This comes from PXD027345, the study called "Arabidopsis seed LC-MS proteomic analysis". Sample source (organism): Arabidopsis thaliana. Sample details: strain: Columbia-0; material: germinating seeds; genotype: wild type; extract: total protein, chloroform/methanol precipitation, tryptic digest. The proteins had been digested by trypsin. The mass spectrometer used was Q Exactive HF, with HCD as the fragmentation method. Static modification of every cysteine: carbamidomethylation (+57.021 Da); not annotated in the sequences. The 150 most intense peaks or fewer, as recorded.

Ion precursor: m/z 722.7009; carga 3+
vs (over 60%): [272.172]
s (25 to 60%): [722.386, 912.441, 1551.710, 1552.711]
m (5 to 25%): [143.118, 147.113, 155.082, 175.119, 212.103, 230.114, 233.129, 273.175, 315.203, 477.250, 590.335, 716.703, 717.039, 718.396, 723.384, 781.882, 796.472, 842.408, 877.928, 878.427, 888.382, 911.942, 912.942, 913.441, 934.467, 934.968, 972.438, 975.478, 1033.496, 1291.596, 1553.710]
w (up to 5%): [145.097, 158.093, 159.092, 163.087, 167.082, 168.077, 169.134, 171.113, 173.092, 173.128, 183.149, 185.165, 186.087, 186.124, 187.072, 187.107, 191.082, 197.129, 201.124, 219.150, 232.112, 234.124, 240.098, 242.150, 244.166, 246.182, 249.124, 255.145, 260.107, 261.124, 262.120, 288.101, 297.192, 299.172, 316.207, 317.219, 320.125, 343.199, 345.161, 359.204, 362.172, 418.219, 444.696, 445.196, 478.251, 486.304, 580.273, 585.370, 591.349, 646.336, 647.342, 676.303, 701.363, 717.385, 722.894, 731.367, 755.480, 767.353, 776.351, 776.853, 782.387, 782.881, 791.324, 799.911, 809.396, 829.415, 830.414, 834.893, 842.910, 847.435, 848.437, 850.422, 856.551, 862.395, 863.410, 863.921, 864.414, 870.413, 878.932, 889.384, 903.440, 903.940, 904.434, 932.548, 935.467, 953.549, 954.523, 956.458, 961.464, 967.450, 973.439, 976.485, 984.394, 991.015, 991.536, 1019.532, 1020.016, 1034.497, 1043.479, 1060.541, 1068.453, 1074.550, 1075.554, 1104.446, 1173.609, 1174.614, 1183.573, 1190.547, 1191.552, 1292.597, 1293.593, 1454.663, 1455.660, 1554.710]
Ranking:
* QGLLAGRVPGLSEPDEEGWR - 0.98
Calculated monoisotopic mass: 2165.0865 Da
Error: -2.6 ppm
Measured neutral mass: 2165.081 Da
What each peak is:
158.093 → a2
159.092 → W immonium
168.077 → b2-18
175.119 → y1
186.087 → b2
299.172 → b3
418.219 → y3
444.696 → y7(2+)
445.196 → y7(2+) iso1
676.303 → y5
716.703 → precursor-18(3+)
717.039 → precursor-18(3+) iso1
791.324 → y6
842.408 → y15(2+)
842.910 → y15(2+) iso1
877.928 → y16(2+)
878.427 → y16(2+) iso1
878.932 → y16(2+) iso2
888.382 → y7
889.384 → y7 iso1
934.467 → y17(2+)
934.968 → y17(2+) iso1
935.467 → y17(2+) iso2
991.015 → y18(2+)
1019.532 → y19(2+)
1104.446 → y9